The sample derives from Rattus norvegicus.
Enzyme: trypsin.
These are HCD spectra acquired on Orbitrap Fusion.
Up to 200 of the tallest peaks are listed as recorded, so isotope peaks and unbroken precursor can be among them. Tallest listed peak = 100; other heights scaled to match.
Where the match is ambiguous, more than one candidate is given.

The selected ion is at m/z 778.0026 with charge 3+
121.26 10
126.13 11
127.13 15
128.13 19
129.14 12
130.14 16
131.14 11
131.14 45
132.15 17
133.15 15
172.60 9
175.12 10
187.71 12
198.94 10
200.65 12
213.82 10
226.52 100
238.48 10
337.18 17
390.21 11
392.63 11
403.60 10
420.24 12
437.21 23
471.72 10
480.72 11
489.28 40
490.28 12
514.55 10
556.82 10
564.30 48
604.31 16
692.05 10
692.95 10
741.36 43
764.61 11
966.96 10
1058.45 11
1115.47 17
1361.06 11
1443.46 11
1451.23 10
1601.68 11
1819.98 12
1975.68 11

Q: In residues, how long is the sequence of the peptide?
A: It contains 19 residues.

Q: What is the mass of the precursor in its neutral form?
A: Neutral mass = 3 × (m/z − 1.00728) = 2330.986 Da.

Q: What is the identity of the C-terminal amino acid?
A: Arginine (R).

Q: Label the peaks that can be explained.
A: y1 at 175.12, y3 at 390.21, y4 at 489.28, y5 at 604.31, y6 at 741.36, y9 at 1058.45, y10 at 1115.47, b1 at 420.24, b3 at 564.30, b6++ at 437.21, b7++ at 480.72, b7-H2O++ at 471.72, tag reporter at 126.13, tag reporter at 127.13, tag reporter at 128.13, tag reporter at 129.14, tag reporter at 130.14, tag reporter at 131.14, tag reporter at 131.14, tag reporter at 132.15, tag reporter at 133.15, y4 M+1 at 490.28

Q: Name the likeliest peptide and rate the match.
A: (+304.21)-DSGHGDSEQGDSDHDVTNR [0.90]

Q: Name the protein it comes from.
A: Protocadherin 10 (Pcdh10, D3ZRX7), residues 910 to 928.

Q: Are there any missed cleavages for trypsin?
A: No missed cleavages.

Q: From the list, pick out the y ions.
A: y1, y3, y4, y5, y6, y9 and y10.

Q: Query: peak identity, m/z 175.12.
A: m/z 175.12 represents y1, namely the last residue (R), charge 1+.